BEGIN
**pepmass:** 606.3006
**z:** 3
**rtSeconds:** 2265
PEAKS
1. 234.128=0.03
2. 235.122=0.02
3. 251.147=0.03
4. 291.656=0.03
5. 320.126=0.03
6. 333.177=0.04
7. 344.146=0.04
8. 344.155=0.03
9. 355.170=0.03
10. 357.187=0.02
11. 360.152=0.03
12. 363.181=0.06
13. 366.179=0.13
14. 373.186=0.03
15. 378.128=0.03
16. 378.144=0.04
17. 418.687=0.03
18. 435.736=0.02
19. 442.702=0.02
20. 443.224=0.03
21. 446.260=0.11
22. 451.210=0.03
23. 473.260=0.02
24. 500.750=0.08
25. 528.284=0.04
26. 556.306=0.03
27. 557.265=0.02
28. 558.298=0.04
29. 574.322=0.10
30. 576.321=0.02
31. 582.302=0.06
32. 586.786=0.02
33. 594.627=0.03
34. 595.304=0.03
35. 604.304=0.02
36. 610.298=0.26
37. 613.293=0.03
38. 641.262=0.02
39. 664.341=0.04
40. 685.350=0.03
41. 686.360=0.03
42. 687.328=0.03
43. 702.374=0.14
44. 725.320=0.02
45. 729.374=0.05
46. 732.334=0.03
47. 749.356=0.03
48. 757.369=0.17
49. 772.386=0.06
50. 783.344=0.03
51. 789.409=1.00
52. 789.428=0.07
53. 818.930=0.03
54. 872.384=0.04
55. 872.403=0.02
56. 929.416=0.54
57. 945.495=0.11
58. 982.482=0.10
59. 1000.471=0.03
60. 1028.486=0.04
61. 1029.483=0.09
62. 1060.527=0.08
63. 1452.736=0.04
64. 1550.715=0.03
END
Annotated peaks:
789.409	y7
929.416	b8
610.298	b5
757.369	b6
702.374	y6
366.179	b3
446.260	y4
945.495	y9
574.322	y5
1060.527	y10
772.386	y7-17
582.302	a5
729.374	a6
333.177	y3
872.384	b7
1028.486	b9
344.155	int SQQ
556.306	y5-18
595.304	y11-18^2
251.147	b2
685.350	y6-17
320.126	int FDG
613.293	b11-18^2
443.224	int VSQQ
473.260	y9^2
604.304	y11^2
435.736	y8-18^2
Interpretation: LHDPFFDGVSQQLADK (confident, 99%)
Modified residues: none
Elemental formula: C82H121N21O26
Precursor error: +0.4 ppm
Share of listed intensity explained: 71%
Protein match: NADH-quinone oxidoreductase subunit B (nuoB, B8GWV5)
Organism: Caulobacter vibrioides
Observed mass: 1815.880 Da

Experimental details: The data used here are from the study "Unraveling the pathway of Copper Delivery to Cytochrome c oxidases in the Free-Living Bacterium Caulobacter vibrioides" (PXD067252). Species of origin: Caulobacter vibrioides NA1000. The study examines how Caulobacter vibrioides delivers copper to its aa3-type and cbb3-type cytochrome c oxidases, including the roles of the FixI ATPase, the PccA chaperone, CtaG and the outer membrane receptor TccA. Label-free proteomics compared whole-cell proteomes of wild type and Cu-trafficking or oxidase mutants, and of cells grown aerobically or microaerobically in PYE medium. Sample conditions: strain: NA1000; material: whole cells. Digestion of the proteins employed trypsin. The spectra were recorded on timsTOF Pro.